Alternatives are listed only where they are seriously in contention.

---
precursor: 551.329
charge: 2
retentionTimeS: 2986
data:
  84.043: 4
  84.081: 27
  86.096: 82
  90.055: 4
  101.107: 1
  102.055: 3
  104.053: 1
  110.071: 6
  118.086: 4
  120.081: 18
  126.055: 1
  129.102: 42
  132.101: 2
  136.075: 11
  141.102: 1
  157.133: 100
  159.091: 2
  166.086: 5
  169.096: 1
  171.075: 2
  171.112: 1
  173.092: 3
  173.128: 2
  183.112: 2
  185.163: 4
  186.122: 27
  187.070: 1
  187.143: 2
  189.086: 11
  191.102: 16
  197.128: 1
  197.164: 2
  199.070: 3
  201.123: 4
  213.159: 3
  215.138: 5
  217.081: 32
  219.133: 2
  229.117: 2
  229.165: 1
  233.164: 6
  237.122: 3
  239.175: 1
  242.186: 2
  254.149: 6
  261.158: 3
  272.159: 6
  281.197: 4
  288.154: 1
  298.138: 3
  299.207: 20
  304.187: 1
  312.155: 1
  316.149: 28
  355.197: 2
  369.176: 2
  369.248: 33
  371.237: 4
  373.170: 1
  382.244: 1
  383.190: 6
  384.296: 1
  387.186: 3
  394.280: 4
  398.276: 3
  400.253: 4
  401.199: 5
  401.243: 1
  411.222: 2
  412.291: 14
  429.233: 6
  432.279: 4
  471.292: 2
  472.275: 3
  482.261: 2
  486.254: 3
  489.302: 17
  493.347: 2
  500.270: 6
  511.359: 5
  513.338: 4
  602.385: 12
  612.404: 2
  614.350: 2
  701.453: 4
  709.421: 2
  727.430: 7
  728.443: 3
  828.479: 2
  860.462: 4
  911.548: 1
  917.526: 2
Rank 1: AISEVIGKITA
Confidence: confident
Elemental formula: C49H88N12O16; Calculated monoisotopic mass: 1100.6441 Da; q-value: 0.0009; Taxon: Homo sapiens; Observed mass: 1100.643 Da; Order not shown by the fragments: A1-I2
Matched peaks:
| m/z | ion |
|---|---|
| 90.06 | y(1) +A |
| 191.10 | y(2) +T |
| 304.19 | y(3) +I |
| 432.28 | y(4) +K |
| 489.30 | y(5) +G |
| 602.39 | y(6) +I |
| 701.45 | y(7) +V |
| 917.53 | y(9) +SE |
| 272.16 | b(3) +AIS |
| 401.20 | b(4) +E |
| 500.27 | b(5) +V |
| 911.55 | b(9) |
| 173.09 | y(2)-H2O |
| 471.29 | y(5)-H2O |
| 472.28 | y(5)-NH3 |
| 254.15 | b(3)-H2O |
| 383.19 | b(4)-H2O |
| 482.26 | b(5)-H2O |
| 157.13 | a(2) |
| 298.14 | internal SEV-H2O |
| 299.21 | internal IGK |
| 316.15 | internal SEV |
| 398.28 | internal VIGK |
| 400.25 | internal GKIT |
| 412.29 | internal IGKI |
| 429.23 | internal ISEV |
| 84.04 | E-H2O immonium |
| 84.08 | K-NH3 immonium |
| 86.10 | L/I immonium |
| 101.11 | K immonium |
| 102.06 | E immonium |

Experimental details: The sample is from Homo sapiens. Immunopeptidomics study profiling the HLA class I ligandome (peptides presented by HLA class I) of the colorectal cancer cell line HCT15 carrying beta-2-microglobulin (HCT15/b2m). HLA class I complexes were immunoprecipitated with the W6/32 antibody and the eluted peptides analysed by LC-MS/MS; a single run is deposited. Undigested sample; no protease applied. Spectra from Q Exactive.